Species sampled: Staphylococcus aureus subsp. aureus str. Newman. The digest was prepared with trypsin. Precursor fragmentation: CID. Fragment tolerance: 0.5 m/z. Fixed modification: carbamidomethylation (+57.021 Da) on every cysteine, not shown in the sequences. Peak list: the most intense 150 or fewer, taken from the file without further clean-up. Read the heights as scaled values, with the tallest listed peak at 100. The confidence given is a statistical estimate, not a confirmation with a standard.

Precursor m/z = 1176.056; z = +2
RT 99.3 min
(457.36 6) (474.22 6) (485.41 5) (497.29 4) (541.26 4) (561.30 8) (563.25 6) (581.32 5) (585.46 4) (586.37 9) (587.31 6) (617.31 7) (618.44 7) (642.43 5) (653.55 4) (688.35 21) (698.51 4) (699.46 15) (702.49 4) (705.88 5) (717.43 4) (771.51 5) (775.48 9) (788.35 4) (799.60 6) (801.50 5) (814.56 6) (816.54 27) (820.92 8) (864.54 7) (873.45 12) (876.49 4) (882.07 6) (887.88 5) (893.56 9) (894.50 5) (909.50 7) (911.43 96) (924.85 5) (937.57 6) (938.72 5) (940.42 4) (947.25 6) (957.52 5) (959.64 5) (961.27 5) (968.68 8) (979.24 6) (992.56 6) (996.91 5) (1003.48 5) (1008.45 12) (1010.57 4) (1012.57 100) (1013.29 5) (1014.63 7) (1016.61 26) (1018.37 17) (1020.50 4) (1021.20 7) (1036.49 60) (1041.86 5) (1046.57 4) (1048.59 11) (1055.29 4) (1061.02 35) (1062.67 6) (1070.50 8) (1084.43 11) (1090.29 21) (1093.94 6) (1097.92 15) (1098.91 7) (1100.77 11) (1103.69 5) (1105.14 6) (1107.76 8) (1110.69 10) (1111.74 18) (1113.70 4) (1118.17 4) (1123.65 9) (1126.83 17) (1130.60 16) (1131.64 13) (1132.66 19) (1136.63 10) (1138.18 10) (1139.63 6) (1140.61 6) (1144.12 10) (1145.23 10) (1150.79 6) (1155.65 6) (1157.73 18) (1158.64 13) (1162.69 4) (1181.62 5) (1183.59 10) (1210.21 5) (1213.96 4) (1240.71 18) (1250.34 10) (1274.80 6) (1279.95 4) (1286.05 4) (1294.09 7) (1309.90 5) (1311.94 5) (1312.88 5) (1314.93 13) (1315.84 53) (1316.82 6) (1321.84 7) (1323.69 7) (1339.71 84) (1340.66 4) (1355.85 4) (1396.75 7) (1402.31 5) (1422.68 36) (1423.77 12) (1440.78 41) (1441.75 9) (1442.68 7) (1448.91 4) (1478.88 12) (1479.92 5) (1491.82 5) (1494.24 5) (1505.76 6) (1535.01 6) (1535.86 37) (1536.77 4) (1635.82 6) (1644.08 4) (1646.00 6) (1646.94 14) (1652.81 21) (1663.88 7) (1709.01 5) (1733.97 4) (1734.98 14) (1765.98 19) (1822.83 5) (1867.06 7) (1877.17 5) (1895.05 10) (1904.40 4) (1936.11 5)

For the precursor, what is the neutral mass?
It is 2350.097 Da, since (m/z − 1.00728) × 2 gives that value.

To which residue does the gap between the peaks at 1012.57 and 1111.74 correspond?
With a residue mass of 99.07, valine (V) matches the gap of 99.17.

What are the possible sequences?
* VGYHCAQGYFGVTPDLTCLGK[Label:13C(6)15N(2)], high, 99%

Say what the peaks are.
- b4, 457.36
- y4, 485.41
- y5, 586.37
- b5, 617.31
- b6, 688.35
- y6, 699.46
- y7, 814.56
- b7, 816.54
- b8, 873.45
- y8-H2O, 893.56
- y8, 911.43
- a9, 1008.45
- y9, 1012.57
- y18^2, 1016.61
- b9, 1036.49
- y10, 1111.74
- y20^2, 1126.83
- y11-H2O, 1150.79
- a10, 1155.65
- b10, 1183.59
- b11, 1240.71
- y12, 1315.84
- y12+i, 1316.82
- b12, 1339.71
- b12+i, 1340.66
- b13-H2O, 1422.68
- b13-H2O+i, 1423.77
- b13, 1440.78
- b13+i, 1441.75
- y13, 1478.88
- y13+i, 1479.92
- y14, 1535.86
- y14+i, 1536.77
- b15-NH3, 1635.82
- y15-H2O, 1646.00
- y15-NH3, 1646.94
- b15, 1652.81
- y15, 1663.88
- y16, 1734.98
- b16, 1765.98
- b17, 1867.06
- y17, 1895.05

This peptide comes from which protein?
Glutamate-1-semialdehyde 2,1-aminomutase 1 (hemL1, A6QHK1), residues 247 to 267.

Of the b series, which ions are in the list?
b4, b5, b6, b7, b8, b9, b10, b11, b12, b13, b15, b16 and b17.

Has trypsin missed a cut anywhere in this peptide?
The peptide contains none.

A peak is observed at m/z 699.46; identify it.
m/z 699.46 corresponds to y6, i.e. the last 6 residues (LTCLGK), charge 1+.